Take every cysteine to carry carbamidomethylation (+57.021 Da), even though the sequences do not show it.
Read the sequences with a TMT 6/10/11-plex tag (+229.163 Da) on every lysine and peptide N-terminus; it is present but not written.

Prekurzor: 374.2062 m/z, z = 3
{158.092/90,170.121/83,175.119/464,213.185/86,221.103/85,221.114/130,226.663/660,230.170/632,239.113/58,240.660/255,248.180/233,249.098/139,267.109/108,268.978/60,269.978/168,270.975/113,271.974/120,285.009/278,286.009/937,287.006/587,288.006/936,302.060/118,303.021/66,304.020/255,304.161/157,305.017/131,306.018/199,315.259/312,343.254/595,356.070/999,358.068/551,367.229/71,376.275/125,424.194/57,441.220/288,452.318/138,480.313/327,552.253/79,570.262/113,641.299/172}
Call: LHAEHER, 0.99
Modifications: only the fixed ones
Elemental formula: C45[13C]4H78N15[15N]O14
Bonds covered: 6 of 6
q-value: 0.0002
Protein match: ELKS/Rab6-interacting/CAST family member 1 (ERC1, Q8IUD2)
Neutral mass: 1119.597 Da
Fragment assignments: 158.092 (y1-NH3), 175.119 (y1), 221.114 (y3++), 230.170 (cleaved tag), 240.660 (b2++), 304.161 (y2), 315.259 (a1), 343.254 (b1), 424.194 (y3-NH3), 441.220 (y3), 452.318 (a2), 480.313 (b2), 552.253 (y4-H2O), 570.262 (y4), 641.299 (y5)

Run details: Sample: Homo sapiens. Sample conditions: material: lung tissue; clinical group: never-smoker lung adenocarcinoma without EGFR or ALK alteration; extract: tryptic peptides, high-pH reversed-phase fraction, global proteome; fraction: 1. The proteins underwent trypsin digestion. The fragmentation method was HCD, and the measurements were made on Q Exactive.